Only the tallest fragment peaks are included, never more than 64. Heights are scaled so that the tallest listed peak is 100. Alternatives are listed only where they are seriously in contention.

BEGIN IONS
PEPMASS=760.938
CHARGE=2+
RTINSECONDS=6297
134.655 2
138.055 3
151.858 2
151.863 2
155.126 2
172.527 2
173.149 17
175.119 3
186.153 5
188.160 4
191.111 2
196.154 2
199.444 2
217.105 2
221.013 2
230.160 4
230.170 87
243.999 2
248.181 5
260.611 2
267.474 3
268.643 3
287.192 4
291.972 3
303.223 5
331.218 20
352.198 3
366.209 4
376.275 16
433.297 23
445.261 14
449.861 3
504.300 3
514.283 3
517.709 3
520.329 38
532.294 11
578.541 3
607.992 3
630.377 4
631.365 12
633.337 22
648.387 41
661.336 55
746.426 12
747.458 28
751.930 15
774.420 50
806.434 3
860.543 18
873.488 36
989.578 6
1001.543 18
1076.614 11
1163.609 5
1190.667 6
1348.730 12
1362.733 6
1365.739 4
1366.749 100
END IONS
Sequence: [+229.1629]-TNSELVQSGK[+229.1629] (prob. 99%)
Formula: C59[13C]8H115N15[15N]2O22
Calculated mass: 1519.8612 Da
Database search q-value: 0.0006
Measured neutral mass: 1519.861 Da
Specificity: one end was not made by the enzyme
Fragment ions:
y1+ 376.275
y2+ 433.297
y3+ 520.329
y4+ 648.387
y5+ 747.458
y6+ 860.543
y7+ 989.578
y8+ 1076.614
y9+ 1190.667
b1+ 331.218
b2+ 445.261
b3+ 532.294
b4+ 661.336
b5+ 774.420
b6+ 873.488
b7+ 1001.543
y4-H2O+ 630.377
y4-NH3+ 631.365
b3-H2O+ 514.283
a1+ 303.223
a3+ 504.300
a4+ 633.337
a5+ 746.426
parent-H2O++ 751.930
cleaved tag 230.170

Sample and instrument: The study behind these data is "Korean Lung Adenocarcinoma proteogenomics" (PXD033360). organism=Homo sapiens. Recorded for this sample: material: lung tissue; clinical group: never-smoker lung adenocarcinoma without EGFR or ALK alteration; extract: tryptic peptides, high-pH reversed-phase fraction, global proteome; fraction: 14. Proteolysis was carried out with trypsin. Acquisition details: instrument Q Exactive, fragmentation HCD.